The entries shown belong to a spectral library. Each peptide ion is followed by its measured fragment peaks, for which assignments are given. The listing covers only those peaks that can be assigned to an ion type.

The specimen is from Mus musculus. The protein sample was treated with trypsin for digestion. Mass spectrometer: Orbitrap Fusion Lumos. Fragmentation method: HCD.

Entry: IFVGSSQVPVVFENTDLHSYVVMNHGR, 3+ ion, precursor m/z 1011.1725
101.071 (rel. 8) "immonium Q",
110.071 (rel. 10) "immonium H",
120.081 (rel. 55) "immonium F",
145.061 (rel. 7) "internal GS",
169.133 (rel. 42) "internal VP-28",
175.119 (rel. 12) "y(1)",
197.128 (rel. 61) "internal VP",
198.087 (rel. 7) "internal SQ-18",
216.098 (rel. 36) "internal SQ",
219.149 (rel. 20) "internal FV-28",
232.141 (rel. 13) "y(2)",
233.165 (rel. 100) "a(2)",
247.144 (rel. 19) "internal FV",
261.160 (rel. 86) "b(2)",
296.197 (rel. 44) "internal VPV",
315.165 (rel. 8) "internal SQV",
360.151 (rel. 11) "internal GSSQ",
360.228 (rel. 7) "b(3)",
369.199 (rel. 20) "y(3)",
443.265 (rel. 13) "internal PVVF",
483.242 (rel. 19) "y(4)",
572.307 (rel. 14) "internal PVVFE",
614.282 (rel. 36) "y(5)",
713.351 (rel. 38) "y(6)",
812.419 (rel. 25) "y(7)",
950.950 (rel. 8) "y(16)-18^2+",
959.946 (rel. 19) "y(16)^2+",
975.483 (rel. 37) "y(8)",
1009.479 (rel. 19) "y(17)^2+",
1045.484 (rel. 7) "y(9)-17",
1062.514 (rel. 85) "y(9)",
1098.533 (rel. 9) "y(19)-18^2+",
1099.029 (rel. 21) "y(19)-17^2+",
1107.541 (rel. 54) "y(19)^2+",
1182.540 (rel. 9) "y(10)-17",
1199.574 (rel. 65) "y(10)",
1312.658 (rel. 42) "y(11)",
1427.687 (rel. 17) "y(12)",
1528.734 (rel. 14) "y(13)",
1642.778 (rel. 17) "y(14)",
1771.814 (rel. 11) "y(15)",
1918.886 (rel. 13) "y(16)"
P(correct): 99%

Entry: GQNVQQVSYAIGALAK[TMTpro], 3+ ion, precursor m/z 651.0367
101.071 (rel. 3) "immonium Q",
136.076 (rel. 19) "immonium Y",
157.134 (rel. 7) "internal AI-28",
169.061 (rel. 4) "b(2)-17",
171.113 (rel. 3) "internal IG",
185.128 (rel. 6) "internal AI",
186.087 (rel. 11) "b(2)",
242.150 (rel. 10) "internal AIG",
251.103 (rel. 3) "internal SY",
257.125 (rel. 3) "internal QQ",
283.104 (rel. 3) "b(3)-17",
300.130 (rel. 9) "b(3)",
305.214 (rel. 6) "tag ion",
322.140 (rel. 4) "internal SYA",
371.204 (rel. 5) "a(4)",
399.198 (rel. 7) "b(4)",
451.320 (rel. 89) "y(1)",
510.232 (rel. 4) "b(5)-17",
522.358 (rel. 100) "y(2)",
527.258 (rel. 3) "b(5)",
635.442 (rel. 28) "y(3)",
638.285 (rel. 3) "b(6)-17",
655.316 (rel. 3) "b(6)",
706.480 (rel. 8) "y(4)",
737.357 (rel. 3) "b(7)-17",
754.385 (rel. 6) "b(7)",
763.501 (rel. 25) "y(5)",
823.405 (rel. 7) "b(8)-18",
876.584 (rel. 3) "y(6)",
1004.476 (rel. 3) "b(9)",
1057.506 (rel. 4) "b(10)-18",
1058.493 (rel. 6) "b(10)-17",
1075.518 (rel. 10) "b(10)"
P(correct): 99%

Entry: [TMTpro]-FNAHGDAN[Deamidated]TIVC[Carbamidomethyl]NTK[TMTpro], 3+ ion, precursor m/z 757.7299
110.071 (rel. 22) "immonium H",
260.106 (rel. 6) "internal VC[Carbamidomethyl]",
275.081 (rel. 5) "internal C[Carbamidomethyl]N",
305.216 (rel. 9) "tag ion",
387.715 (rel. 20) "b(4)^2+",
416.225 (rel. 10) "b(5)^2+",
451.320 (rel. 38) "y(1)",
473.738 (rel. 62) "b(6)^2+",
509.258 (rel. 25) "b(7)^2+",
552.368 (rel. 28) "y(2)",
557.763 (rel. 7) "b(8)-18^2+",
566.325 (rel. 19) "b(2)",
566.772 (rel. 76) "b(8)^2+",
608.291 (rel. 100) "b(9)-18^2+",
609.371 (rel. 5) "a(3)",
617.296 (rel. 36) "b(9)^2+",
637.363 (rel. 43) "b(3)",
649.383 (rel. 6) "y(3)-17",
664.832 (rel. 11) "b(10)-18^2+",
665.333 (rel. 11) "b(10)-18^2+ 13C",
666.411 (rel. 37) "y(3)",
673.841 (rel. 10) "b(10)^2+",
746.429 (rel. 6) "a(4)",
774.423 (rel. 15) "b(4)",
809.415 (rel. 10) "y(4)-17",
826.441 (rel. 39) "y(4)",
831.441 (rel. 6) "b(5)",
908.481 (rel. 6) "y(5)-17",
925.512 (rel. 26) "y(5)",
1038.591 (rel. 5) "y(6)",
1132.534 (rel. 7) "b(8)"
P(correct): 99%

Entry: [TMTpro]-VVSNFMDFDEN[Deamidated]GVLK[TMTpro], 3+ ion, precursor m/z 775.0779
104.053 (rel. 6) "immonium M",
120.081 (rel. 65) "immonium F",
202.083 (rel. 3) "internal SN",
217.081 (rel. 4) "internal DE-28",
235.108 (rel. 14) "internal DF-28",
245.077 (rel. 9) "internal DE",
247.075 (rel. 6) "internal MD",
263.103 (rel. 13) "internal DF",
305.214 (rel. 10) "tag ion",
376.288 (rel. 9) "a(1)",
378.130 (rel. 7) "internal DFD",
392.145 (rel. 4) "internal FDE",
394.143 (rel. 7) "internal FMD",
404.283 (rel. 32) "b(1)",
417.125 (rel. 4) "internal DEN[Deamidated]G",
451.320 (rel. 73) "y(1)",
503.352 (rel. 31) "b(2)",
509.172 (rel. 4) "internal MDFD",
564.405 (rel. 100) "y(2)",
572.371 (rel. 3) "b(3)-18",
590.385 (rel. 15) "b(3)",
663.472 (rel. 12) "y(3)",
676.434 (rel. 3) "a(4)",
686.415 (rel. 6) "b(4)-18",
704.427 (rel. 59) "b(4)",
720.497 (rel. 12) "y(4)",
823.499 (rel. 11) "a(5)",
835.521 (rel. 17) "y(5)",
851.494 (rel. 40) "b(5)",
964.560 (rel. 5) "y(6)",
982.535 (rel. 16) "b(6)",
1079.595 (rel. 4) "y(7)",
1097.563 (rel. 36) "b(7)",
1244.631 (rel. 5) "b(8)",
1359.653 (rel. 5) "b(9)"
P(correct): 99%